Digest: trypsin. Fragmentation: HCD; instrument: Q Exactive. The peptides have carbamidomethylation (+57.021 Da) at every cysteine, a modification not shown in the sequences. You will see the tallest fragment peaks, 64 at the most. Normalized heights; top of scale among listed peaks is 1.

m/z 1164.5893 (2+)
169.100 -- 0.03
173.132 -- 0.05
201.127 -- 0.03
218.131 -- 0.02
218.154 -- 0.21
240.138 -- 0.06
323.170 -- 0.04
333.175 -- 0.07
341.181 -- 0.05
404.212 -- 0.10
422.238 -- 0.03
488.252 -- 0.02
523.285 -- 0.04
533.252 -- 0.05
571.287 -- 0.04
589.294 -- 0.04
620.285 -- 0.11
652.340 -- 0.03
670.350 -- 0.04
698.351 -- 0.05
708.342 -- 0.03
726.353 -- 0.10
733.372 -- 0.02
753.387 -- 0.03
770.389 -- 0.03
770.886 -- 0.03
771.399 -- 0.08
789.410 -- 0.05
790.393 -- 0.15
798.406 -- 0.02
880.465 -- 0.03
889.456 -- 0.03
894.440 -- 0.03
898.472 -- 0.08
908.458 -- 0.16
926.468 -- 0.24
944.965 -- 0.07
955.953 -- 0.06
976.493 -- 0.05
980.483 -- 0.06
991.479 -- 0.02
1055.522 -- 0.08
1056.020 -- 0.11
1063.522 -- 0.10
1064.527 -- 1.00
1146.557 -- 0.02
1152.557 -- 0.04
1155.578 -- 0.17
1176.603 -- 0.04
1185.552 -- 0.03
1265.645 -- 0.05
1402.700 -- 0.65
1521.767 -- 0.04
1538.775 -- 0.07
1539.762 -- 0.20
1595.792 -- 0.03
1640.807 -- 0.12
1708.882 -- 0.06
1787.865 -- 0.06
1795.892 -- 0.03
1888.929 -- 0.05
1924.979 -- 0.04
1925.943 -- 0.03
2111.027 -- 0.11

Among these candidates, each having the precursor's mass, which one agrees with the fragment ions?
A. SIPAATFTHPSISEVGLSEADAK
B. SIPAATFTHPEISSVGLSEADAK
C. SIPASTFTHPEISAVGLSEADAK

Choice B, SIPAATFTHPEISSVGLSEADAK.

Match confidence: 99%
Peak identities:
218.154,y2
333.175,y3
404.212,y4
533.252,y5
620.285,y6
733.372,y7
790.393,y8
889.456,y9
976.493,y10
1063.522,y11
1176.603,y12
1402.700,y14
1539.762,y15
770.389,y15 2+
1640.807,y16
1787.865,y17
894.440,y17 2+
1888.929,y18
944.965,y18 2+
980.483,y19 2+
1064.527,y21 2+
201.127,b2
789.410,b8
926.468,b9
1152.557,b11
1265.645,b12
1538.775,b15
1595.792,b16
798.406,b16 2+
1708.882,b17
1795.892,b18
898.472,b18 2+
1924.979,b19
2111.027,b21
1056.020,b21 2+
1521.767,y15-H2O
1055.522,y21-H2O 2+
422.238,b5-H2O
523.285,b6-H2O
670.350,b7-H2O
771.399,b8-H2O
908.458,b9-H2O
173.132,a2
1155.578,prec-H2O 2+
341.181,internal PAAT
488.252,internal PAATF
589.294,internal PAATFT
770.886,y15 2+ M+1